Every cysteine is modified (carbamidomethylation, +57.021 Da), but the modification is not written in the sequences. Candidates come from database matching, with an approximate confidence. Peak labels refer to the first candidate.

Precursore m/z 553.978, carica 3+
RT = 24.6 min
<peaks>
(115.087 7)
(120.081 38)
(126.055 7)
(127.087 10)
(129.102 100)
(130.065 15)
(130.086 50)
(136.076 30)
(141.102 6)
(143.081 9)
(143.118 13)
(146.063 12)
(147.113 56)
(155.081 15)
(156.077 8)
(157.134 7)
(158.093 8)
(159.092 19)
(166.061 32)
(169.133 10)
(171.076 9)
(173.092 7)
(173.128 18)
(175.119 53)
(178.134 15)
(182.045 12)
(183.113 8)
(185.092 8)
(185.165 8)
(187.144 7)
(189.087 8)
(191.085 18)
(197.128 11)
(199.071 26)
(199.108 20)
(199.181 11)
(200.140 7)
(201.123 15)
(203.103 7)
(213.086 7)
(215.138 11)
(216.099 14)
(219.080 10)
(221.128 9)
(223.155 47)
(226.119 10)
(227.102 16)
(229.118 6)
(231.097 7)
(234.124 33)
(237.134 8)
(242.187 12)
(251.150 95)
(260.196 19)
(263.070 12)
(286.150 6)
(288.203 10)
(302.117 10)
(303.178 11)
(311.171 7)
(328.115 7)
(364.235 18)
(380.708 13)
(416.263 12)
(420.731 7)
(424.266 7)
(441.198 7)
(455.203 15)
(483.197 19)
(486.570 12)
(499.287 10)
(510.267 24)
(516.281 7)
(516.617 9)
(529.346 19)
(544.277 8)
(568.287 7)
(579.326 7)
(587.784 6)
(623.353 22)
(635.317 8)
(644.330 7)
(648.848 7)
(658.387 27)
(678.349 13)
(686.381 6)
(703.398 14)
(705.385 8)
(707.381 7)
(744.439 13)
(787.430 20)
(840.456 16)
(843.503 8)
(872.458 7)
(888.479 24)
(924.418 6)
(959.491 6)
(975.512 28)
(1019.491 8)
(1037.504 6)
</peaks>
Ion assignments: y1-H2O (129.102), b2 (251.150), y1 (147.113), y1-NH3 (130.086), a2 (223.155), y2 (260.196), b3 (364.235), y7 (840.456), y6 (703.398), y2-H2O (242.187), y13^3 M+1 (516.617), b11-H2O^2 (635.317), y12^2 (705.385), b11^2 (644.330), y11^2 (648.848), y7^2 (420.731), b5 (579.326), y13^3 (516.281), y3^2 (187.144)
Peptide matches:
  LHISQLQHENSILK: very strong, 99%
Modifications: none
Elemental formula: C73H122N22O22
Protein match: Dynactin subunit 1 (DCTN1, Q14203)
Taxon: Homo sapiens

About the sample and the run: Origin (species): Homo sapiens. Sample conditions: strain: UM-UC-3; material: cultured cells; genotype: empty vector control; health: urothelial carcinoma; medium: DMEM GlutaMAX with 10% fetal calf serum. The peptides result from digestion with trypsin. Mass spectrometer Q Exactive, fragmentation HCD.